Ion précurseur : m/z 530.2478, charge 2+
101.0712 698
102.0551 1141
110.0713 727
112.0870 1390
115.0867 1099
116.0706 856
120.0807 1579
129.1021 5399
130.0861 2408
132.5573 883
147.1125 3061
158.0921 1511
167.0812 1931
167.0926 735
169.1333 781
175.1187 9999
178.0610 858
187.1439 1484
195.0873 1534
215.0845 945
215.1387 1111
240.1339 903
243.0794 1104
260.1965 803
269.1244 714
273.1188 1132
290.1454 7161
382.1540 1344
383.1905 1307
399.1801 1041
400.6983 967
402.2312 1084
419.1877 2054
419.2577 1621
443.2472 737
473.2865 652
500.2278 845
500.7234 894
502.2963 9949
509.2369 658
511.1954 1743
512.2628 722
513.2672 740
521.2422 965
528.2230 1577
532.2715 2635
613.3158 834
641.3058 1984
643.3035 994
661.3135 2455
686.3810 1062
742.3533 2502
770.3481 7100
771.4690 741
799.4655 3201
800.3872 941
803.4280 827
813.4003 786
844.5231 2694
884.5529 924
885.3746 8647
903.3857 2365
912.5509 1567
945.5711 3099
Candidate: (-17.03)-QMRELEDR (confidence 0.99)
Calculated monoisotopic mass: 1058.4815 Da
Mass error: -0.4 ppm
Matched intensity: 50%
Bonds covered: 6 of 7
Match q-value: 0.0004
Neutral mass: 1058.481 Da
Fragment annotation: imm(Q) = 101.0712; imm(E) = 102.0551; imm(R-NH3) = 112.0870; y1-NH3 = 158.0921; y1 = 175.1187; a2 = 215.0845; b2 = 243.0794; y2-NH3 = 273.1188; y2 = 290.1454; b3-NH3 = 382.1540; b3 = 399.1801; y6-NH3(2+) = 400.6983; y3 = 419.1877; a4 = 500.2278; b4-NH3 = 511.1954; parent-H2O(2+) = 521.2422; b4 = 528.2230; y4 = 532.2715; a5 = 613.3158; b5 = 641.3058; y5-H2O = 643.3035; y5 = 661.3135; a6 = 742.3533; b6 = 770.3481; y6-NH3 = 800.3872; b7 = 885.3746
Probably mixed in: ITSDRLLIK, 2+, precursor 529.83. Ions: y1 = 147.1125; b2 = 215.1387; y2 = 260.1965; b6 = 686.3810; b7 = 799.4655; y7 = 844.5231; b8 = 912.5509; y8 = 945.5711

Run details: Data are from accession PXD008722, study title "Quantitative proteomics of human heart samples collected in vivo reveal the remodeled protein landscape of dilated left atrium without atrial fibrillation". Source organism: Homo sapiens. Sample details: material: right atrium biopsy; clinical group: mitral valve regurgitation; fraction: 9. Protein digestion was performed with trypsin. Instrument: Q Exactive, HCD.